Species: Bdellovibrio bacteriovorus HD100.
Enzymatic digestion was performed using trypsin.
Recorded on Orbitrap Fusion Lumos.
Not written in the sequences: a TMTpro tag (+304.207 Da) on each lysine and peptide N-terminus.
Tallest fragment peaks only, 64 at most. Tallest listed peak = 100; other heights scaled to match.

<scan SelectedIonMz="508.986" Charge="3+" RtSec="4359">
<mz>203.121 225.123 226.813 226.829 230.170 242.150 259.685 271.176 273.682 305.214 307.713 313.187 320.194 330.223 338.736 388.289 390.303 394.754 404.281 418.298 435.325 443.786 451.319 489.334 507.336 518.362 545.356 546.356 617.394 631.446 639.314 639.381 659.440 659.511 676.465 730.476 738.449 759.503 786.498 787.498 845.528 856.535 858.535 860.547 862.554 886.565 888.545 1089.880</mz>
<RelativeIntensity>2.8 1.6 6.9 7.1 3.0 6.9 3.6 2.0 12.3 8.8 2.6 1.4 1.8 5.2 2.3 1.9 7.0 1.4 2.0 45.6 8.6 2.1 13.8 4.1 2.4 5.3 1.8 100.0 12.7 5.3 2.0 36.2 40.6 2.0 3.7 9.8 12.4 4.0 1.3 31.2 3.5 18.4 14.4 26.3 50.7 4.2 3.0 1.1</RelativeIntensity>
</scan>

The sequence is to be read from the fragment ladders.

The neutral mass calculated from the precursor m/z 508.986 and charge 3+ is 1523.936 Da.

Beginning at water plus a proton (19.018), read the y ions from the C-terminus:
y1 451.319: +432.301 = K(+304.21)
y3 639.381: +188.062 = a gap that fits G + M, or S + T (order open)
y4 738.449: +99.068 = V
From: last y ion; to: whole peptide (MH+); difference: 786.49 = a gap, not read here

b series, N-terminal residue first, counted from a proton (1.007):
b1 418.298: +417.291 = L/I with the terminal +304.21
b2 546.356: +128.058 = Q
b3 659.440: +113.084 = L/I
b4 787.498: +128.058 = Q
b5 886.565: +99.067 = V
Delta (MH+ - H2O - last b): 620.37 = a gap, not read here

What the steps support is LQLQV<gap 188.062>K; they leave the rest open. Read L as L or I.

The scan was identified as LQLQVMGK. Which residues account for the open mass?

188.062: MG, 188.062 by calculation
Peptide mass: 1523.935 Da (calculated).

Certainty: 0.99
Annotated peaks:
- int(QL), 242.150
- cleaved tag, 305.214
- y3++, 320.194
- a1, 390.303
- b1, 418.298
- y1, 451.319
- a2, 518.362
- b2, 546.356
- a3, 631.446
- y3, 639.381
- b3, 659.440
- y4, 738.449
- a4, 759.503
- b4, 787.498
- b5, 886.565